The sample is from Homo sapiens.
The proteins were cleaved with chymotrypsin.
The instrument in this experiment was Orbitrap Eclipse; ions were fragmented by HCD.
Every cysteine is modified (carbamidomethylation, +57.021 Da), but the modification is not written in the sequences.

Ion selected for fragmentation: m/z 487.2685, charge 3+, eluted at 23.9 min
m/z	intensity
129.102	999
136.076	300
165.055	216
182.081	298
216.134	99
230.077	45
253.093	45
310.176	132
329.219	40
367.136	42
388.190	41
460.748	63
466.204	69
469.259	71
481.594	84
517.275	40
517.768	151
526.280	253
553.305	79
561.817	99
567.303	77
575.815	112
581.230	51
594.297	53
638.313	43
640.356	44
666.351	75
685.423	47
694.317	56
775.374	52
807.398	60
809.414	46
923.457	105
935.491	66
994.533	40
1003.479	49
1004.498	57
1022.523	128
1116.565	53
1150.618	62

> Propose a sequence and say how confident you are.
KSKLLDHDNVKY - very strong, 99%

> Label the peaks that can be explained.
136.076 = imm Y, 182.081 = y1, 216.134 = b2, 230.077 = internal DN, 253.093 = internal DH, 310.176 = y2, 329.219 = internal SKL, 367.136 = internal HDN, 388.190 = y6^2, 460.748 = b8-NH3^2, 466.204 = internal HDNV, 469.259 = b8^2, 481.594 = prec-NH3^3, 517.275 = b9-H2O^2, 517.768 = b9-NH3^2, 526.280 = b9^2, 567.303 = b10-NH3^2, 575.815 = b10^2, 638.313 = y5, 666.351 = y11^2, 685.423 = b6, 775.374 = y6, 1003.479 = y8, 1116.565 = y9, 1150.618 = b10

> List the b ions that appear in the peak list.
b2, b6, b8, b9 and b10.

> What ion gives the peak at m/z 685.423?
The m/z 685.423 peak is b6, meaning the first 6 residues (KSKLLD), charge 1+.

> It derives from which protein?
Ganglioside-induced differentiation-associated protein 1 (GDAP1, Q8TB36), residues 193 to 204.